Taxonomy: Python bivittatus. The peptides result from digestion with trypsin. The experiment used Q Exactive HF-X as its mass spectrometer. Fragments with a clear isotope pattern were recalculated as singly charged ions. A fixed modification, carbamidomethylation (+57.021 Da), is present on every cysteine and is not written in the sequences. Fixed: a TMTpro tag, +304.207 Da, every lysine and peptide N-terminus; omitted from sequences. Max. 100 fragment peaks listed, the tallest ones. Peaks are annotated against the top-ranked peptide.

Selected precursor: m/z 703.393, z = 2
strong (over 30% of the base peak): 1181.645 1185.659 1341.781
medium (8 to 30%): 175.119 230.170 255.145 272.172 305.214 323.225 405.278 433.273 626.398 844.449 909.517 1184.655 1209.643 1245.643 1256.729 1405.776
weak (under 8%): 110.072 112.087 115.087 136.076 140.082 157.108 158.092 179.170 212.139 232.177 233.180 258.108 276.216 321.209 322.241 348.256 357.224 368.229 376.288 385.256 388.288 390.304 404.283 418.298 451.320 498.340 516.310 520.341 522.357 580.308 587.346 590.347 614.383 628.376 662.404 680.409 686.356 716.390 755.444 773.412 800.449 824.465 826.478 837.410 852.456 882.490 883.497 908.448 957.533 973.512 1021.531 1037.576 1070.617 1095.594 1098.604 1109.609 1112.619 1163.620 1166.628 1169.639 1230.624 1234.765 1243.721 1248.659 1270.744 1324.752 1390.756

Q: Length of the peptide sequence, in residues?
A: Residue count: 10.

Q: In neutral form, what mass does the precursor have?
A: Computed: 1404.771 Da. Method: (m/z − 1.00728) × 2.

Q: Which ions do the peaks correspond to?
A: immonium R-NH3 = 112.087 | y1-H2O = 157.108 | y1-NH3 = 158.092 | y1 = 175.119 | y2-NH3 = 255.145 | y2 = 272.172 | intact tag = 305.214 | y3-NH3 = 368.229 | y3 = 385.256 | a1 = 405.278 | b1 = 433.273 | y4 = 498.340 | b2-CH4SO = 516.310 | b2 = 580.308 | b3-CH4SO = 587.346 | y6 = 626.398 | b4-CH4SO = 716.390 | y7 = 755.444 | b5-CH4SO = 773.412 | y8 = 826.478 | b5 = 837.410 | b6-CH4SO = 844.449 | b6 = 908.448 | y9-CH4SO = 909.517 | b7-CH4SO = 957.533 | y9 = 973.512 | b7 = 1021.531 | b8-CH4SO = 1070.617 | precursor = 1405.776

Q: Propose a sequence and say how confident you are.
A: QM[Oxidation]AEGALLPR
P(correct): 99%
Other candidates: none close

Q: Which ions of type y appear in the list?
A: y1, y2, y3, y4, y6, y7, y8 and y9.